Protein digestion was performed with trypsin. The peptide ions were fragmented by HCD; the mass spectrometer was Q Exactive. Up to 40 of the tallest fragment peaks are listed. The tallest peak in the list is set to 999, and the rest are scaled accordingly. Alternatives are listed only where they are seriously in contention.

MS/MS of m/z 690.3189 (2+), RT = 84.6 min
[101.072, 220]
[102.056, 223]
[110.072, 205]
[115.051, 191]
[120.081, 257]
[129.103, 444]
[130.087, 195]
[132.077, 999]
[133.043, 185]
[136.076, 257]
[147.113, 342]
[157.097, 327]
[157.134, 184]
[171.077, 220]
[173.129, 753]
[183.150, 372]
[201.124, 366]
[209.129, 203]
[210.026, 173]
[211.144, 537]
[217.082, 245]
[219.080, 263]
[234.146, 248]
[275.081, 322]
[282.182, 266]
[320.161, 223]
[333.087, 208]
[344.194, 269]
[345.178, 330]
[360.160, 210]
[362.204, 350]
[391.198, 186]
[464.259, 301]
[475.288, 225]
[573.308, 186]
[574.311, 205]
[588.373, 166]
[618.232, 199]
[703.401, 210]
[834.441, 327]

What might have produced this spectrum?
NC[Carbamidomethyl]GDVMDLIQSK (secure)

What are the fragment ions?
101.072  Q immonium
129.103  y1-H2O
130.087  y1-NH3
133.043  C(cam) immonium
147.113  y1
234.146  y2
275.081  b2
333.087  internal C[Carbamidomethyl]GD
344.194  y3-H2O
345.178  y3-NH3
360.160  internal MDL
362.204  y3
475.288  y4
588.373  y5
703.401  y6
834.441  y7

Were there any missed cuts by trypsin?
No site was missed.

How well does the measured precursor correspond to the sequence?
Calc. m/z 690.3183, error +0.8 ppm.

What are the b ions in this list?
b2.

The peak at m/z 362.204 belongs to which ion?
m/z 362.204 corresponds to y3, i.e. the last 3 residues (QSK), charge 1+.